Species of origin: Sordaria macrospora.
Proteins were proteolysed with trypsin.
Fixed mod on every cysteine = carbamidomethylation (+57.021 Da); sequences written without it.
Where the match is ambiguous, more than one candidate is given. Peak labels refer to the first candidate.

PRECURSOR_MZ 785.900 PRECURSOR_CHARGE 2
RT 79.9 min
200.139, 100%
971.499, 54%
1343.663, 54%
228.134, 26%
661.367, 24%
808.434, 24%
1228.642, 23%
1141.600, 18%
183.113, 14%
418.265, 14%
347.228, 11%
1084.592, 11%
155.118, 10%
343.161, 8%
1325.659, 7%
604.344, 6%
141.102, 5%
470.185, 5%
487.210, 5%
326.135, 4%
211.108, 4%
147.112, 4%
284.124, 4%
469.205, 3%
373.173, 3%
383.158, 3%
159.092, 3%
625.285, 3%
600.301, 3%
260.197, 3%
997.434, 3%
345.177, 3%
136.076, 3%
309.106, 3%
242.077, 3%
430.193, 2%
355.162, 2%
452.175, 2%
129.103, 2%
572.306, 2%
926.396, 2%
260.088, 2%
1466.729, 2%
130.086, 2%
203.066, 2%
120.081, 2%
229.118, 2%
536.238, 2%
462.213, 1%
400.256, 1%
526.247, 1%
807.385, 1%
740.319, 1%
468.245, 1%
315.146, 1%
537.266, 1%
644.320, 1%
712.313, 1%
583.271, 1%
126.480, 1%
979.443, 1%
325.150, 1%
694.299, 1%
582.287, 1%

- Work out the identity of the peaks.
  120.081 -> immonium F, 129.103 -> y1-H2O, 130.086 -> y1-NH3, 136.076 -> immonium Y, 147.112 -> y1, 159.092 -> immonium W, 200.139 -> a2, 203.066 -> int(DS), 211.108 -> b2-NH3, 228.134 -> b2, 229.118 -> int(ID), 242.077 -> int(DSG-H2O), 260.088 -> int(DSG), 260.197 -> y2, 315.146 -> int(GWA), 325.150 -> b3-H2O, 326.135 -> b3-NH3, 343.161 -> b3, 347.228 -> y3, 373.173 -> int(IDSG), 400.256 -> y4-H2O, 418.265 -> y4, 430.193 -> b4, 462.213 -> int(FGWA), 469.205 -> b5-H2O, 470.185 -> b5-NH3, 487.210 -> b5, 572.306 -> a6, 582.287 -> b6-H2O, 583.271 -> b6-NH3, 600.301 -> b6, 604.344 -> y5, 661.367 -> y6, 808.434 -> y7, 971.499 -> y8, 1084.592 -> y9, 1141.600 -> y10, 1228.642 -> y11, 1325.659 -> y12-H2O, 1343.663 -> y12

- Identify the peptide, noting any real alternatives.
    NIDSGIYFGWASLK, probability 99%